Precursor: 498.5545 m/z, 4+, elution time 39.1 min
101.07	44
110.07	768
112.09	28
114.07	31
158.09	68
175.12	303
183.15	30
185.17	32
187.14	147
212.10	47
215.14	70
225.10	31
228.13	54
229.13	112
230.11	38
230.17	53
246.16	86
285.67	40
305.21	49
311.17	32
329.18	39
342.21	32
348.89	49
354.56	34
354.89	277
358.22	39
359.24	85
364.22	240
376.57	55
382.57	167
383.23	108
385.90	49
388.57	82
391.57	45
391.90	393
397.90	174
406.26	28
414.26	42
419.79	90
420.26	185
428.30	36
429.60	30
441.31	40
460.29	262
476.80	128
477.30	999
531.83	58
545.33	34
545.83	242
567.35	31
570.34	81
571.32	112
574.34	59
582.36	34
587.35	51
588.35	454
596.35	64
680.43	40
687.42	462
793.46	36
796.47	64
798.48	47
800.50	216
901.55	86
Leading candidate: (+304.21)-TK(+304.21)DHTLVQTIAR [near certain]
Modifications: a TMTpro tag on the N-terminus and a TMTpro tag on K2; Theoretical neutral mass: 1990.1821 Da; Precursor error: +3.4 ppm; Matched intensity: 71%; Bonds covered: 11 of 11; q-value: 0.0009; From protein: Ribosomal RNA processing protein 1 homolog B (RRP1B, Q14684); Position in protein: 203-214; Taxon: Homo sapiens; Stretches of unproven order: none
Explained peaks:
101.07	44 immonium Q
110.07	768 immonium H
112.09	28 immonium R-NH3
114.07	31 ?
158.09	68 y1-NH3
175.12	303 y1
183.15	30 ?
185.17	32 ?
187.14	147 internal TL-CO
212.10	47 internal QT-H2O
215.14	70 internal TL
225.10	31 ?
228.13	54 internal VQ
229.13	112 y2-NH3
230.11	38 internal QT
230.17	53 ?
246.16	86 y2
285.67	40 y5-H2O²⁺
305.21	49 intact tag
311.17	32 internal VQT-H2O
329.18	39 internal VQT
342.21	32 y3-NH3
348.89	49 ?
354.56	34 ?
354.89	277 ?
358.22	39 ?
359.24	85 y3
364.22	240 b4³⁺
376.57	55 ?
382.57	167 ?
383.23	108 ?
385.90	49 ?
388.57	82 ?
391.57	45 ?
391.90	393 ?
397.90	174 b5³⁺
406.26	28 b1
414.26	42 ?
419.79	90 b2²⁺
420.26	185 ?
428.30	36 ?
429.60	30 ?
441.31	40 ?
460.29	262 y4
476.80	128 ?
477.30	999 b3²⁺
531.83	58 ?
545.33	34 ?
545.83	242 b4²⁺
567.35	31 ?
570.34	81 y5-H2O
571.32	112 y5-NH3
574.34	59 ?
582.36	34 ?
587.35	51 b5-H2O²⁺
588.35	454 y5
596.35	64 b5²⁺
680.43	40 ?
687.42	462 y6
793.46	36 ?
796.47	64 ?
798.48	47 ?
800.50	216 y7
901.55	86 y8

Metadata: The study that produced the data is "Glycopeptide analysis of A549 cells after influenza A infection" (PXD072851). The protease here was trypsin. Fragmented by HCD.